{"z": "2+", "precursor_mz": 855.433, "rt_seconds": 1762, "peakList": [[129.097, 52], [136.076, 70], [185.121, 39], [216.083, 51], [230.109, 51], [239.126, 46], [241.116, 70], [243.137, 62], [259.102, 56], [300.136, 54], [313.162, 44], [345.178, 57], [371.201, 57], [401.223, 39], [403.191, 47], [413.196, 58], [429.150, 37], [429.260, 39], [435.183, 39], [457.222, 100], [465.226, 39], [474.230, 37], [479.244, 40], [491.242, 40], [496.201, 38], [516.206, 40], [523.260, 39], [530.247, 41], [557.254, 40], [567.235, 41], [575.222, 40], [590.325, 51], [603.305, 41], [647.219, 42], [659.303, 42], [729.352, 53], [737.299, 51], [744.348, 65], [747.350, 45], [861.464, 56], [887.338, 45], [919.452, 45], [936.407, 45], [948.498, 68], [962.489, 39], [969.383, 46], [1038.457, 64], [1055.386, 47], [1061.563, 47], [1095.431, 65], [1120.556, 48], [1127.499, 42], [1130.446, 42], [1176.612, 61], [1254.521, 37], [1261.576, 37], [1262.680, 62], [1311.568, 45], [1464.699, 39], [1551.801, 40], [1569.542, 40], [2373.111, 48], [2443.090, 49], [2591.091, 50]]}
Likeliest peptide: LEQYDLSSLAKSEGGL (confidence 0.90)
Mods: none | Elemental formula: C74H120N18O28 | Explained intensity: 18% | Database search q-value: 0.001 | Protein match: Cation-independent mannose-6-phosphate receptor (IGF2R, P11717) | Precursor neutral mass: 1708.851 Da | Order not shown by the fragments: L1-E2, Q3-Y4, S8-A10, K11-E13, G14-L16
Annotated peaks: y6 (590.325), y9 (861.464), y10 (948.498), y11 (1061.563), y12 (1176.612), b2 (243.137), b10 (1120.556), b13 (1464.699), b6-H2O (744.348), Imm-Y (136.076)

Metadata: The sample was obtained from Homo sapiens. Note that the peptides were measured with no protease digestion. Acquisition was done on TripleTOF 5600.